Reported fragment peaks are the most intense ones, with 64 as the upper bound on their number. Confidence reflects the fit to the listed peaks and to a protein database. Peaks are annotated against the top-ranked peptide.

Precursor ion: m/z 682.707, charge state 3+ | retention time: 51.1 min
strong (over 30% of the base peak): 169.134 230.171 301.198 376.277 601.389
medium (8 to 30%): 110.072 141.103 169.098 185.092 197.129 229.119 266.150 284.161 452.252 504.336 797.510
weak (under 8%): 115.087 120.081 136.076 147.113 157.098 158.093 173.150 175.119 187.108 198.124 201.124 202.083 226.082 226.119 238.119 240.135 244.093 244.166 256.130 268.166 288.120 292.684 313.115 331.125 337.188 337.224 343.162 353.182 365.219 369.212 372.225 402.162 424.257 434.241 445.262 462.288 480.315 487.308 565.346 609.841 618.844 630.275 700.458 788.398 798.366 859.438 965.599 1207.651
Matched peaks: 376.277 -> y1 | 504.336 -> y2 | 601.389 -> y3 | 301.198 -> y3++ | 700.458 -> y4 | 797.510 -> y5 | 965.599 -> y7 | 229.119 -> b2 | 343.162 -> b3 | 630.275 -> b6 | 798.366 -> b8 | 487.308 -> y2-NH3 | 292.684 -> y3-NH3++ | 201.124 -> a2 | 141.103 -> internal-AP-CO | 157.098 -> internal-SP-CO | 169.098 -> internal-AP | 169.134 -> internal-PV-CO | 185.092 -> internal-SP | 187.108 -> internal-VS | 197.129 -> internal-PV | 198.124 -> internal-PQ-CO | 202.083 -> internal-NS | 226.082 -> internal-EN-H2O | 226.119 -> internal-PQ | 238.119 -> internal-SPA-H2O | 240.135 -> internal-APA | 244.093 -> internal-EN | 256.130 -> internal-SPA | 266.150 -> internal-PAP | 268.166 -> internal-APV | 284.161 -> internal-PVS | 288.120 -> internal-SEA | 313.115 -> internal-ENS-H2O | 331.125 -> internal-ENS | 337.188 -> internal-APAP | 353.182 -> internal-SPAP | 365.219 -> internal-PAPV | 402.162 -> internal-NSEA | 452.252 -> internal-PAPVS | 230.171 -> cleaved tag
Proposed peptide: VENSEAPAPVSPAPVPQK[TMT6plex]
Match confidence: high, 99%
Chemical formula: C88[13C]4H149N22[15N]O29; Bonds covered: 10 of 17; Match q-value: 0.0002; Organism: Drosophila melanogaster; Measured neutral mass: 2045.099 Da

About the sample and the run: The sample comes from Drosophila melanogaster. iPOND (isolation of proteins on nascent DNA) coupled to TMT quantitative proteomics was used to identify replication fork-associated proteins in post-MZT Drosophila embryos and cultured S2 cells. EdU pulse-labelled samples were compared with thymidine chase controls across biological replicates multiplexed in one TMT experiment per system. Sample details: extract: iPOND streptavidin pull-down of EdU-labelled nascent chromatin; multiplexed conditions: EdU pulse and thymidine chase replicates. The digesting enzyme was trypsin. For these spectra the fragmentation method was HCD.